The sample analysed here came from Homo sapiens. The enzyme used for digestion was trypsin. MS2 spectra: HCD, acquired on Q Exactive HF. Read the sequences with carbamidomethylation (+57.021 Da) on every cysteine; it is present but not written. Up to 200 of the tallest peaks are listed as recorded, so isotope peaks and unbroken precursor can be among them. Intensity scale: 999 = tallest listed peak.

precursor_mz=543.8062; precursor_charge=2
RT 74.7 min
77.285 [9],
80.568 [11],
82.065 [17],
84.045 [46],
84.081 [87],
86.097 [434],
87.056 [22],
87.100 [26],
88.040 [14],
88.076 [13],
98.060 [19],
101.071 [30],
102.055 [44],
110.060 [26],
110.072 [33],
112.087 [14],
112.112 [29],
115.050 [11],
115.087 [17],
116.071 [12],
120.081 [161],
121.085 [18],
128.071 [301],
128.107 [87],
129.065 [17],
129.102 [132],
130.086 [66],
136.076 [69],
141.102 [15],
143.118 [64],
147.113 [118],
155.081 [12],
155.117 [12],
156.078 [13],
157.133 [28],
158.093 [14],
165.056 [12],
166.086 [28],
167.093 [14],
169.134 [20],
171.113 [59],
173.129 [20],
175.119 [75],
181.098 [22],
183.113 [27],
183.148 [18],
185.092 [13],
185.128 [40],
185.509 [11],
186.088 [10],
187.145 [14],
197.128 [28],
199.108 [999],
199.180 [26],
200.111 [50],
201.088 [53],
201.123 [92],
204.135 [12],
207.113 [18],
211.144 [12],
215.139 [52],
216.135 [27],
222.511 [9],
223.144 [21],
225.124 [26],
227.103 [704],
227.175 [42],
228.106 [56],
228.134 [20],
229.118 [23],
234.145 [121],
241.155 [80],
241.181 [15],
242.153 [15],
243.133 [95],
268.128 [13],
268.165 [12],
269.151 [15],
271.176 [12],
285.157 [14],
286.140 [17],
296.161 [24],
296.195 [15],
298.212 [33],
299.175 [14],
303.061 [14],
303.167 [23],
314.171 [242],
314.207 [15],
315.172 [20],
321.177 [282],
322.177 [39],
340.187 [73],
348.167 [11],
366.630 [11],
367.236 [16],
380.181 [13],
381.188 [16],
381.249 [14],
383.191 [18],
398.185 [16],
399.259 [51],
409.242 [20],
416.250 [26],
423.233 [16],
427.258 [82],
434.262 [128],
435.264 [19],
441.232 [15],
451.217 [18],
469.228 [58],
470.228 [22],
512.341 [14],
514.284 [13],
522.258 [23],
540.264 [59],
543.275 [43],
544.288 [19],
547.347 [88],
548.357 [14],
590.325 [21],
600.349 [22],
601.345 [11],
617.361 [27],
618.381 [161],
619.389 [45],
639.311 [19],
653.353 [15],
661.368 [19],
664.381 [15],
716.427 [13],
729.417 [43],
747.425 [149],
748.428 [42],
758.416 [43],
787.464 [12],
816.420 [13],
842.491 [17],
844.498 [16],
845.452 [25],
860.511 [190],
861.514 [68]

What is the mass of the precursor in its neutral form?
It comes to 1085.598 Da, via (m/z − 1.00728) × 2.

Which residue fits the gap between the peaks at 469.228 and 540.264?
Taking the difference yields 71.036, in agreement with alanine (A), residue mass 71.037.

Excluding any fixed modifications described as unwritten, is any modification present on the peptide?
Yes, the peptide is modified: an acetaldehyde adduct on the N-terminus.

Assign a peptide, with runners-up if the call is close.
(+26.02)-AELEALLSSK
Match confidence: probable
Other candidates: none

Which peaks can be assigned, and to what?
147.113 y1; 234.145 y2; 321.177 y3; 434.262 y4; 547.347 y5; 618.381 y6; 747.425 y7; 860.511 y8; 98.060 b1; 227.103 b2; 340.187 b3; 469.228 b4; 540.264 b5; 653.353 b6; 129.102 y1-18; 130.086 y1-17; 216.135 y2-18; 303.167 y3-18; 416.250 y4-18; 729.417 y7-18; 842.491 y8-18; 451.217 b4-18; 522.258 b5-18; 199.108 a2; 441.232 a4; 157.133 int. AL-28; 173.129 int. LS-28; 183.113 int. LS-18; 185.128 int. AL; 199.180 int. LL-28; 201.088 int. EA; 201.123 int. LS; 215.139 int. EL-28; 225.124 int. EL-18; 227.175 int. LL; 243.133 int. EL; 296.161 int. LEA-18; 296.195 int. LLS-18; 298.212 int. ALL; 314.171 int. LEA; 314.207 int. LLS; 427.258 int. LEAL; 84.045 imm E-18; 84.081 imm K-17; 86.097 imm L/I; 102.055 imm E; 87.100 imm L/I 13C; 200.111 a2 13C; 228.106 b2 13C; 315.172 int. LEA 13C; 322.177 y3 13C; 435.264 y4 13C; 470.228 b4 13C; 619.389 y6 13C; 748.428 y7 13C; 861.514 y8 13C